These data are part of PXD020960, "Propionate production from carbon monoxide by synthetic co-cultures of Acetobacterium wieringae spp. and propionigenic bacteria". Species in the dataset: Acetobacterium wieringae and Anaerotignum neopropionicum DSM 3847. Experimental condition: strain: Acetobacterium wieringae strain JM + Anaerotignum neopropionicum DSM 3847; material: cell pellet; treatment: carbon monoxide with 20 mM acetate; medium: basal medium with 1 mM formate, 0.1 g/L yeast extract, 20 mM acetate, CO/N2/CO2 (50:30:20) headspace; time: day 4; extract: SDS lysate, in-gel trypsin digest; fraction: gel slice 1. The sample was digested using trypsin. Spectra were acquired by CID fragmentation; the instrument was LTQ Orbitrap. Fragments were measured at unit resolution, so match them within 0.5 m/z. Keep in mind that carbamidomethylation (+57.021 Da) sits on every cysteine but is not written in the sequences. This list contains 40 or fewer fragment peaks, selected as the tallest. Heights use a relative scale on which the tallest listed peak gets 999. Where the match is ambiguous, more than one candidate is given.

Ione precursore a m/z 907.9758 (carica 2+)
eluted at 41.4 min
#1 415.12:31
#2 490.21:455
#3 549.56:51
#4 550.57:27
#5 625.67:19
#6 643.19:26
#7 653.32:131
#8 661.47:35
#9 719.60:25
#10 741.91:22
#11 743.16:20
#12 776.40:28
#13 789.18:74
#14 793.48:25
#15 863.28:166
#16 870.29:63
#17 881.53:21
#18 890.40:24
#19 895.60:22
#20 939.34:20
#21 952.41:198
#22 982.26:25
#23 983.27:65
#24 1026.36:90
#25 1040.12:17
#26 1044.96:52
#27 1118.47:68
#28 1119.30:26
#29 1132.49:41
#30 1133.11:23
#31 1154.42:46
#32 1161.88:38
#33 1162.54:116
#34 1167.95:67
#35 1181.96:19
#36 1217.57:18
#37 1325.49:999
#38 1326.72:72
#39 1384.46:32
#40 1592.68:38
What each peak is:
mz,ion
490.21,y5
643.19,b6-H2O
653.32,y6
661.47,b6
789.18,b7
863.28,y8
952.41,b8
1026.36,y9
1154.42,y10
1162.54,b10
1325.49,b11
1384.46,y12
1592.68,b14
Shortlist:
* VAFLTEKYPLYPGLM(+15.99)G, 99%
Modified residues: oxidation on M15; Chemical formula: C87H131N17O23S; Theoretical neutral mass: 1813.9324 Da; Precursor error: +2.5 ppm; Bond coverage: 7 of 15; From protein: Serine hydroxymethyltransferase (glyA, A0A5D0WWH9); Species: Acetobacterium wieringae; Residues the ladder does not order: V1-L4, T5-E6, P9-L10, P12-L14, M15-G16